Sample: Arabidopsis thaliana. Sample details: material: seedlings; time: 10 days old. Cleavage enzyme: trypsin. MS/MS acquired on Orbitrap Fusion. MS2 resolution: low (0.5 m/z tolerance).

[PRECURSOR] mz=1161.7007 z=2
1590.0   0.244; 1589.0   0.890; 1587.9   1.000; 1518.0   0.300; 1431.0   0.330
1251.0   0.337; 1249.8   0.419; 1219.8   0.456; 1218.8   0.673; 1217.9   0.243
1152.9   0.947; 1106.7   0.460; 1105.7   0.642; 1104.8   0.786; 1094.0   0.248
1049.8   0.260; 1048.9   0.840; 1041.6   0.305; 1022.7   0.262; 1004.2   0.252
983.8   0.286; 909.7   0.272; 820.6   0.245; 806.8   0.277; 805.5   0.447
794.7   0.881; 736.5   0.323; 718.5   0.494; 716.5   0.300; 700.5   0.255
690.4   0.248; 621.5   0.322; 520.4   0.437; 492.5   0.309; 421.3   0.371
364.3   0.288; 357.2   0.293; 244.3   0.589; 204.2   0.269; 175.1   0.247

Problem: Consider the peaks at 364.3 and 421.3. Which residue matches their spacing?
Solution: The two peaks differ by 57.0; this matches glycine (G), residue mass 57.0.

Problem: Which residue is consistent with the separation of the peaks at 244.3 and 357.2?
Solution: The gap amounts to 112.9; the matching residue is leucine or isoleucine (L/I) at residue mass 113.1.

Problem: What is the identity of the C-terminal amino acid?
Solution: Lysine, i.e. K.

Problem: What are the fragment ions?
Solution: y2 244.3, y3 357.2, b3 364.3, b4 421.3, b5 520.4, b6 621.5, b7-H2O 716.5, b8 805.5, b20++ 983.8, y21++ 1048.9, y10 1104.8, precursor-H2O++ 1152.9, y11 1217.9, b13 1218.8, b13 iso1 1219.8, y14 1431.0, y15 1518.0

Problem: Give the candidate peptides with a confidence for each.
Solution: LLHGVTIASGGVLPNINPVLLPK
Match probability: 99%

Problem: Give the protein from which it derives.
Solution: Probable histone H2A.5 (At5g27670, Q94F49), residues 107 to 129.

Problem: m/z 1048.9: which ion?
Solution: m/z 1048.9 is labelled y21++, which refers to the last 21 residues (HGVTIASGGVLPNINPVLLPK), charge 2+.

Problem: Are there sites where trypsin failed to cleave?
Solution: Count: 0.

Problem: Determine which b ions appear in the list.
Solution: b3, b4, b5, b6, b8, b13 and b20.